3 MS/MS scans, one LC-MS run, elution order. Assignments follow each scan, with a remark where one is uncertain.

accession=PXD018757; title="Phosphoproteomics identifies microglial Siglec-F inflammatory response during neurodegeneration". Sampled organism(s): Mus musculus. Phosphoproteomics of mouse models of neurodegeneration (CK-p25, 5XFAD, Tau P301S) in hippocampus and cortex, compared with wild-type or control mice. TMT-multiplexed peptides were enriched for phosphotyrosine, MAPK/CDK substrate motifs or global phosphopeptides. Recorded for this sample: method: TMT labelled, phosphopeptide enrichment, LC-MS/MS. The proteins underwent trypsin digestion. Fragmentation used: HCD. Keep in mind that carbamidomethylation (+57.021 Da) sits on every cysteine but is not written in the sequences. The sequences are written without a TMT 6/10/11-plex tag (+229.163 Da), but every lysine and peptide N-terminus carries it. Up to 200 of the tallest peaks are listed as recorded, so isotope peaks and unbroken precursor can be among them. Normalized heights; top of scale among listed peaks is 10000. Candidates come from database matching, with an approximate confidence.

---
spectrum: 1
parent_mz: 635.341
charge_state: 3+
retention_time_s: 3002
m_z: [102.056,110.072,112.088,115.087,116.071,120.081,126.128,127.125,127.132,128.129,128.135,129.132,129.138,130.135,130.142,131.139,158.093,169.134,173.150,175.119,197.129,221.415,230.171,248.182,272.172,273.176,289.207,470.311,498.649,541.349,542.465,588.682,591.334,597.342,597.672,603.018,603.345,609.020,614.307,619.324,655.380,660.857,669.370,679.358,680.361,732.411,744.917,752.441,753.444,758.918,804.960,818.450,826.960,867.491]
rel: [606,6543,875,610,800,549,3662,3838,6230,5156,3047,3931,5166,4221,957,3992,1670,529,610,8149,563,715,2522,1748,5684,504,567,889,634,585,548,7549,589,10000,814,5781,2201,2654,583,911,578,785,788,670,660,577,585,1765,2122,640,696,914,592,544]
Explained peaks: no assignments
Likeliest peptide: no reliable match

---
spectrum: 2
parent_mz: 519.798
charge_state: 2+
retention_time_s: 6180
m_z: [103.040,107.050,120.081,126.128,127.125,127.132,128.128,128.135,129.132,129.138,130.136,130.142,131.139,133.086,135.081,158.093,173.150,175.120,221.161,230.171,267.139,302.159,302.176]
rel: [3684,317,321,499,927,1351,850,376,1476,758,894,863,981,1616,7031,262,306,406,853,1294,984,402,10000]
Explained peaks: no assignments
Likeliest peptide: unassigned

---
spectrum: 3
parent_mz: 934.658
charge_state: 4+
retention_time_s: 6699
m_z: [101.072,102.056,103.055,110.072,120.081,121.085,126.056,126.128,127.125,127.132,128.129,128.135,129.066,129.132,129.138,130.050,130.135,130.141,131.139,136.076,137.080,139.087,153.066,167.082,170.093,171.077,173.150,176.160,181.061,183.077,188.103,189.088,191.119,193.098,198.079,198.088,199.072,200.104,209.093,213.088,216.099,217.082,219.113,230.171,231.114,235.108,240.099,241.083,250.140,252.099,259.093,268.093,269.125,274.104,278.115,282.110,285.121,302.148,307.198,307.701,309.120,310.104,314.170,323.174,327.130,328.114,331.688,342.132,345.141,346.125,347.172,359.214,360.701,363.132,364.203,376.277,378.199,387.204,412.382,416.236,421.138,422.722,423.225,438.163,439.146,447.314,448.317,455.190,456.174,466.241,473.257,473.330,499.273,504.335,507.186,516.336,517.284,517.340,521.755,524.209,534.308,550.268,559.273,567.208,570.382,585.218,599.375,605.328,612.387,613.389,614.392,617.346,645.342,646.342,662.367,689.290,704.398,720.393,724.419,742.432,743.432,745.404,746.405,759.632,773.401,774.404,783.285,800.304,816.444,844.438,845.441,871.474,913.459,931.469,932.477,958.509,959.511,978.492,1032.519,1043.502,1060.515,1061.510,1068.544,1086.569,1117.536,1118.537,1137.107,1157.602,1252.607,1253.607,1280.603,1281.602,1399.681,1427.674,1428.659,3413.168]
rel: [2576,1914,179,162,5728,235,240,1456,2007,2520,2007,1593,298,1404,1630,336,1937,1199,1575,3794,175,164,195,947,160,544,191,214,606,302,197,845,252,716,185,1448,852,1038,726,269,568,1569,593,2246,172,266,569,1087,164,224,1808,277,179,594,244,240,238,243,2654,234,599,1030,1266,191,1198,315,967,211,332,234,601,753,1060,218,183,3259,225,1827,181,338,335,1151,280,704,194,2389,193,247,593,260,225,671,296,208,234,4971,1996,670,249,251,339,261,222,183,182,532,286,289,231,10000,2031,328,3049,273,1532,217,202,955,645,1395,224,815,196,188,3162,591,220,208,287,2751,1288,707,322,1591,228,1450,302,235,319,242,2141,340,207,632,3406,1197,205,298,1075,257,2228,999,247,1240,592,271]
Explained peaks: no assignments
Likeliest peptide: unassigned